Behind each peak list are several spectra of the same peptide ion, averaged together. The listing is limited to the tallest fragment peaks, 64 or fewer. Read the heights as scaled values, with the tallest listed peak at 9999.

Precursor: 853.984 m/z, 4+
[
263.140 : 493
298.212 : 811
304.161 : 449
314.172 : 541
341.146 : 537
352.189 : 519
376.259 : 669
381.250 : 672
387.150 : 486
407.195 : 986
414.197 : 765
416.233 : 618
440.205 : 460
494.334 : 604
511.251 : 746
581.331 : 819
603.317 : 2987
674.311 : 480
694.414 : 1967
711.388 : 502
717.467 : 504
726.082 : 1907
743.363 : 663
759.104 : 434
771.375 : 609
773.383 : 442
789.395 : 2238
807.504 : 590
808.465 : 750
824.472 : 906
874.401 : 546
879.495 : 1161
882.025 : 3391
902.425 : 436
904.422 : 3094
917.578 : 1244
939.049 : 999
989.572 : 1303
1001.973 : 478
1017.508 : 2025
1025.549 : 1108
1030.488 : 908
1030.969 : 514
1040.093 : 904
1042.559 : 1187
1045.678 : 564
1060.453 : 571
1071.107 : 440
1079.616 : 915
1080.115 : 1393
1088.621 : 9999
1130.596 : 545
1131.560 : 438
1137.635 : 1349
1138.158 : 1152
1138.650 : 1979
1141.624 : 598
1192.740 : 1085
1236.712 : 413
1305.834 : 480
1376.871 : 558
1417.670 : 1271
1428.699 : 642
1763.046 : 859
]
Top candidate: IAEPIGIIC[Carbamidomethyl]GIVPTTN[Deamidated]PTSTAIFKSLISLKTR - 0.90
Share of listed intensity explained: 27%; From protein: Bifunctional aldehyde-alcohol dehydrogenase AdhE (adhE, P0A9Q7); Location: 100-131; Organism: Escherichia coli; Order taken from the database: I1-E3, P4-G6, C9-I11, P13-N16, P17-T20, S25-L26, I27-R32
Ions assigned: 717.467 y6; 917.578 y8; 1045.678 y9; 1192.740 y10; 1305.834 y11; 1376.871 y12; 1763.046 y16; 882.025 y16^2; 1138.650 y21^2; 314.172 b3; 581.331 b6; 694.414 b7; 807.504 b8; 1137.635 b11; 1236.712 b12; 1080.115 y20-18^2; 381.250 internal PIGI; 494.334 internal PIGII

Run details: Source organism: Escherichia coli. The fragmentation method was HCD.